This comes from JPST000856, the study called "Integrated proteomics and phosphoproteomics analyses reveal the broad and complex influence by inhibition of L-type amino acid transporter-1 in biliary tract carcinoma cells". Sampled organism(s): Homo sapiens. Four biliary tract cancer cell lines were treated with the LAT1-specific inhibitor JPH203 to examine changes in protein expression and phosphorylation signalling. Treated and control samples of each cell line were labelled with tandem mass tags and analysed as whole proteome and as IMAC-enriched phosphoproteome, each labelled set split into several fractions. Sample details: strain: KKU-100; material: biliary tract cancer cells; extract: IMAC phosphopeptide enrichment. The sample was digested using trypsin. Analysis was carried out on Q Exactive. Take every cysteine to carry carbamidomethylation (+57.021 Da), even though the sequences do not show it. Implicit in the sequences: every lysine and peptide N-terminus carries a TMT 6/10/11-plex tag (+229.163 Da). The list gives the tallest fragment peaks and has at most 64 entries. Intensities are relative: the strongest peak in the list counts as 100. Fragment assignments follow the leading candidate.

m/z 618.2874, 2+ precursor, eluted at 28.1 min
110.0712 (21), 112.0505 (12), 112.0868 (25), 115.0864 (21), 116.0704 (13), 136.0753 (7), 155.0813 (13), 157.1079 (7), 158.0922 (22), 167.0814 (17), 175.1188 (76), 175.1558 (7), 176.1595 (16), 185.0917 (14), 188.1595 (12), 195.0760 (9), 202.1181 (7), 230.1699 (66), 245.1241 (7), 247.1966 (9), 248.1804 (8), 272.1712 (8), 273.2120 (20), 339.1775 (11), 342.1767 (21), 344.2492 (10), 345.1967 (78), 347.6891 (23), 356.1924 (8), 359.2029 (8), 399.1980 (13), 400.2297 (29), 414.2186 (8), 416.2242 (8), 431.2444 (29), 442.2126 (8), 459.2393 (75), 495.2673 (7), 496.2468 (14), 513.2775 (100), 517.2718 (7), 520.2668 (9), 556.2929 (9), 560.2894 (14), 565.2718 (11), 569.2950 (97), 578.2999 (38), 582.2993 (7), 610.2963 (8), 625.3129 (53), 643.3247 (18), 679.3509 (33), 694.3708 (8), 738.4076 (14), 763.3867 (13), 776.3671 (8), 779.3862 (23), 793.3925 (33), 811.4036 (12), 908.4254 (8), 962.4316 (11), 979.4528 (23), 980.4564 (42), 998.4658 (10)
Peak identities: y1 = 175.1188, y3 = 359.2029, y4 = 416.2242, y5 = 513.2775, b1 = 345.1967, b2 = 459.2393, b3 = 556.2929, y1-H2O = 157.1079, y1-NH3 = 158.0922, y2-NH3 = 245.1241, y3-NH3 = 342.1767, y4-NH3 = 399.1980, y5-H2O = 495.2673, y5-NH3 = 496.2468, y6-H3PO4 = 582.2993, y7-H3PO4 = 679.3509, y8-H3PO4 = 793.3925, b2-NH3 = 442.2126, b4-H3PO4 = 625.3129, b6-H3PO4 = 779.3862, a2 = 431.2444, parent-H3PO4²⁺ = 569.2950, internal-PG = 155.0813, internal-PS-H2O = 167.0814, internal-PS = 185.0917, Imm-R-NH3 = 112.0868, whole tag = 230.1699
Call: DNPS(ph)PGPSR
Confidence in the match: 99%
Other contenders: n/a
Theoretical neutral mass: 1234.5546 Da
Precursor mass error: +4.5 ppm
Bonds covered: 7 of 8
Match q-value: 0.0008
Source protein: Cell death regulator Aven (AVEN, Q9NQS1)
Protein positions: 258-266